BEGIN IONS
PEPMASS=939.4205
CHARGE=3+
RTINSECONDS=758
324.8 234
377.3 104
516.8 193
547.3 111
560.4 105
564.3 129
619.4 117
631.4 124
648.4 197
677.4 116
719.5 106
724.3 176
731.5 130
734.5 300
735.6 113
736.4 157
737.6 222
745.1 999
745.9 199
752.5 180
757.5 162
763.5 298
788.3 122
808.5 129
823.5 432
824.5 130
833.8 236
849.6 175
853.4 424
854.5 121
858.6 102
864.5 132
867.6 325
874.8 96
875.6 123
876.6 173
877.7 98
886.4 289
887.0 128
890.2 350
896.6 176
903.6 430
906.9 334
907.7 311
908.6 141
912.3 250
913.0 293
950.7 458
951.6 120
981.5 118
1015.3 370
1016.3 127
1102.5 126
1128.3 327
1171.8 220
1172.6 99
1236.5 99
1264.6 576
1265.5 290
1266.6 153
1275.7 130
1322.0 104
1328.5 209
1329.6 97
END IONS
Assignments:
- 648.4: y(5)
- 324.8: y(5)(2+)
- 763.5: y(6) +D
- 864.5: y(7) +T
- 516.8: y(9)(2+) +PA
- 560.4: y(10)(2+) +S
- 745.1: y(14)(2+)
- 886.4: y(17)(2+) +GPE
- 950.7: y(19)(2+) +GA
- 1015.3: y(20)(2+) +E
- 1128.3: y(22)(2+) +PE
- 1171.8: y(23)(2+) +S
- 833.8: y(24)(3+) +R
- 876.6: y(25)(3+) +E
- 788.3: b(6)
- 1102.5: b(10)
- 1328.5: b(12) +PE
- 1322.0: b(25)(2+)
- 631.4: y(5)-17 or a(5)
- 1329.6: b(12) 13C
Best candidate: (ac)-M(ox)ERSPEEGAGPEPSGQSPATDSTRER
Estimated probability: 0.99
Chemical formula: C111H178N36O48S
Theoretical neutral mass: 2815.2315 Da
Matched intensity: 37%
Cleavages seen: 15 of 25
Neutral mass: 2815.240 Da

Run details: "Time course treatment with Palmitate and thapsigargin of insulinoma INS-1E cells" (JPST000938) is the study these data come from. Sample from Rattus rattus. The proteins were cleaved with trypsin. Acquisition details: instrument LTQ Orbitrap Velos, fragmentation CID. The fragment scans are low resolution (about ±0.5 m/z).